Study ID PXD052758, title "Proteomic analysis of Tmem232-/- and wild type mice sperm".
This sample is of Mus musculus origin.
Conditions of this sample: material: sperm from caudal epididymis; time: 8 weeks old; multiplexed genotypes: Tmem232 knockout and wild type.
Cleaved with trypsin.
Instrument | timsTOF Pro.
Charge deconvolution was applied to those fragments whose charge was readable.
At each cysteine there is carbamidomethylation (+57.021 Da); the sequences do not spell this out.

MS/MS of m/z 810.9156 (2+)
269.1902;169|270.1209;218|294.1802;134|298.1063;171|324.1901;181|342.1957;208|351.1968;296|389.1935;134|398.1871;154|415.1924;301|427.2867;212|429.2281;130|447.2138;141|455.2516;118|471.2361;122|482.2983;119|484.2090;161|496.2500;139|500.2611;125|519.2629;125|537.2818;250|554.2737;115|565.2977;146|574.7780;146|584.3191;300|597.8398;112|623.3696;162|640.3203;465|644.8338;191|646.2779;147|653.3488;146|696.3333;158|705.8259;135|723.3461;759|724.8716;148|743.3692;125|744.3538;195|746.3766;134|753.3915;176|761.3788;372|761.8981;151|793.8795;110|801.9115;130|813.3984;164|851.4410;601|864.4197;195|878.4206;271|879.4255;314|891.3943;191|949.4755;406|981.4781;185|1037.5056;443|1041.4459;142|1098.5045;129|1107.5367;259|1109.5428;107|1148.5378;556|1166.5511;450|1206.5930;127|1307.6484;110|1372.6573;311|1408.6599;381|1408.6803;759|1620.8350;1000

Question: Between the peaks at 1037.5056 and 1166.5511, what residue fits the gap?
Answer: The residue mass of glutamate (E) is 129.0426, which matches the gap of 129.0455.

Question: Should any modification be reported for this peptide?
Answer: Negative.

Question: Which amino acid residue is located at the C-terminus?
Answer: K = lysine.

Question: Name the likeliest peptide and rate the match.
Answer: VLELEGEKGEWGFK
Certainty: 0.99

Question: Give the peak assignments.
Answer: {"y2": 294.1802, "y3": 351.1968, "y4": 537.2818, "y6": 723.3461, "y7": 851.4410, "y9": 1037.5056, "y9++": 519.2629, "y10": 1166.5511, "y11++": 640.3203, "y12": 1408.6803, "y13++": 761.3788, "b3": 342.1957, "b5": 584.3191, "y10-H2O": 1148.5378, "y10-H2O++": 574.7780, "y12-NH3++": 696.3333, "b3-H2O": 324.1901, "parent-H2O++": 801.9115, "parent": 1620.8350}

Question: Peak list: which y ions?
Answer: y2, y3, y4, y6, y7, y9, y10, y11, y12 and y13.

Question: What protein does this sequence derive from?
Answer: COP9 signalosome complex subunit 2 (Cops2, P61202), residues 57 to 70.

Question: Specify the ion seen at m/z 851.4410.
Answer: m/z 851.4410 is identified as y7, representing the last 7 residues (KGEWGFK), charge 1+.